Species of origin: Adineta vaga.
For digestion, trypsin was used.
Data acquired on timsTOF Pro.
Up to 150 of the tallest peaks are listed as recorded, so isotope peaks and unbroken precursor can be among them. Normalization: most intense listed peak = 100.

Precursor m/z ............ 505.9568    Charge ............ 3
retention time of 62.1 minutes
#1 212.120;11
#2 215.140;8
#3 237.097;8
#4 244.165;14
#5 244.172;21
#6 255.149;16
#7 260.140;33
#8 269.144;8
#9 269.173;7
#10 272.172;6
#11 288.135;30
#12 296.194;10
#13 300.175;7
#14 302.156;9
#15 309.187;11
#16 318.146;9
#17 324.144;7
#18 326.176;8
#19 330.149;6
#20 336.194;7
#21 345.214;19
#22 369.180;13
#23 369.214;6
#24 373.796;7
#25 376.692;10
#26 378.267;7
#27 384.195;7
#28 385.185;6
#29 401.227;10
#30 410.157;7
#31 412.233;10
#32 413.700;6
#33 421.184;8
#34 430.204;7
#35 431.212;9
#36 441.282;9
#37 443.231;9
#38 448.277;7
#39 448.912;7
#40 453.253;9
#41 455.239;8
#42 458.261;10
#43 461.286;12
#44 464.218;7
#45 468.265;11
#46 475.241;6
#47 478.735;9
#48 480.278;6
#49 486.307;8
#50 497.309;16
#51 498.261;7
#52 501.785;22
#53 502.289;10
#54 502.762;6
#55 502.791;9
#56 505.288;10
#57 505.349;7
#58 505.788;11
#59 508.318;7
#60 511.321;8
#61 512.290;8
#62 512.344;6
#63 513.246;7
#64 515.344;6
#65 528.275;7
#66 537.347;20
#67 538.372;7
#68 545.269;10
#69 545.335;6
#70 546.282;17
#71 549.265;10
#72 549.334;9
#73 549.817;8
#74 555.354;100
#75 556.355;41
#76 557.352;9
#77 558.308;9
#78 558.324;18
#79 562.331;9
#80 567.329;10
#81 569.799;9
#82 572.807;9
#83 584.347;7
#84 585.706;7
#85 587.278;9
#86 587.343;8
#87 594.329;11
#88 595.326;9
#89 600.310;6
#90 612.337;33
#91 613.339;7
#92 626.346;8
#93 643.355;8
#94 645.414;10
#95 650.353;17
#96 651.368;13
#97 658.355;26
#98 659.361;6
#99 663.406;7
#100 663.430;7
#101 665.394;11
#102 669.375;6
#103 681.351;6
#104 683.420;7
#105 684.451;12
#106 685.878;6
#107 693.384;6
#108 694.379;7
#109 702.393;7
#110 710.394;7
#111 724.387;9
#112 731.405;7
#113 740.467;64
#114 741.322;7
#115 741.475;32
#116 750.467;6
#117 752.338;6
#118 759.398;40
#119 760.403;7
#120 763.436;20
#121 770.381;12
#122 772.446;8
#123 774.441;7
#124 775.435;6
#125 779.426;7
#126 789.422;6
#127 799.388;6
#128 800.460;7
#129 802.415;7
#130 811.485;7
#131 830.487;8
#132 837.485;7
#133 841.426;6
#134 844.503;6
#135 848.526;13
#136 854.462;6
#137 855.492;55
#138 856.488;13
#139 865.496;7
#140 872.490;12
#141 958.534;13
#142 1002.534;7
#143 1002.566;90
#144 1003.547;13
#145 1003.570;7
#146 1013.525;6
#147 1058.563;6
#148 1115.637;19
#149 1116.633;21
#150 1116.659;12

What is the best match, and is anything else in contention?
ITWLFDGKPITPK, probability 0.99

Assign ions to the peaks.
b2 (215.140), y2 (244.165), y5-18^2+ (269.173), y3 (345.214), y12^3+ (468.265), y9^2+ (501.785), y9^2+ isotope (502.289), y9^2+ 2nd isotope (502.791), y5-18 (537.347), y10-17^2+ (549.817), y5 (555.354), y5 isotope (556.355), y10^2+ (558.324), b5-18 (643.355), y11^2+ (651.368), y12-17^2+ (693.384), y7 (740.467), y7 isotope (741.475), y8-18 (837.485), y8 (855.492), y8 isotope (856.488), y9 (1002.566), y9 isotope (1003.570), b9 (1058.563), y10 (1115.637), y10 isotope (1116.633)